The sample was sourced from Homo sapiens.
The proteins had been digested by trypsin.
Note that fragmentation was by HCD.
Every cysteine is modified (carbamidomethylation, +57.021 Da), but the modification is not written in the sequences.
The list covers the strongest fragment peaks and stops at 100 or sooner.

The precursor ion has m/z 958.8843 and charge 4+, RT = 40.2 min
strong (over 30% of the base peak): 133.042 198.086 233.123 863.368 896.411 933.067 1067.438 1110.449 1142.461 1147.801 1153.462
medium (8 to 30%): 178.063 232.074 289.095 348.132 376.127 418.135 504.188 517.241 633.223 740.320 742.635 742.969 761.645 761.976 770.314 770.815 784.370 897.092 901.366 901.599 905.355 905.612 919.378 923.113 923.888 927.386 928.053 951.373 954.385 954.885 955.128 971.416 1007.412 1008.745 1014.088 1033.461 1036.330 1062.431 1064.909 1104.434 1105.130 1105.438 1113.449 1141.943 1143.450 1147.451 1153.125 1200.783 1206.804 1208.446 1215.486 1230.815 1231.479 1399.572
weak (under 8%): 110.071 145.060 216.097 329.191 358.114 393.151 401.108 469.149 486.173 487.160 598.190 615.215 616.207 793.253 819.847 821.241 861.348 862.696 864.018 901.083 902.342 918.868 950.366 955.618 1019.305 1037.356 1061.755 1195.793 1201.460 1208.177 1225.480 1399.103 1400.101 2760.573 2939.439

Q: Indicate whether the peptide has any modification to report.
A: Modifications to report: none.

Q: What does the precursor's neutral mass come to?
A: That works out to 3831.508 Da: (m/z − 1.00728) × 4.

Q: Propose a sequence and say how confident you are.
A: {"GSACQECQDPNRFGPDCQSVCSCVHGVCNHGPR": 0.99}

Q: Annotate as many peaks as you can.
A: y3 329.191, y6 740.320, y8 896.411, y9 1033.461, y9^2 517.241, y13^2 770.314, y14^2 819.847, y15^2 863.368, y16^2 927.386, y17^2 1007.412, y18^2 1064.909, y19^2 1113.449, y19^3 742.635, y20^2 1141.943, y20^3 761.645, y21^2 1215.486, y22^3 862.696, y24^2 1399.103, y24^3 933.067, y25^3 971.416, y26^3 1014.088, y27^3 1067.438, y28^3 1110.449, y29^3 1153.125, b2 145.060, b3 216.097, b4 376.127, b5 504.188, b6 633.223, b7 793.253, b9 1036.330, b20^2 1147.451, y16-NH3^2 918.868, y19-H2O^2 1104.434, b3-H2O 198.086, b4-H2O 358.114, b5-H2O 486.173, b5-NH3 487.160, b6-H2O 615.215, b6-NH3 616.207, b9-NH3 1019.305, b16-H2O^2 901.366, a4 348.132, p-H2O^4 954.385, int AC 232.074, int CQ 289.095, int CQE 418.135, imm H 110.071, imm C(cam) 133.042, y19^3 iso1 742.969, y20^3 iso1 761.976, y13^2 iso1 770.815, y16-NH3^2 iso1 919.378, y29^3 iso1 1153.462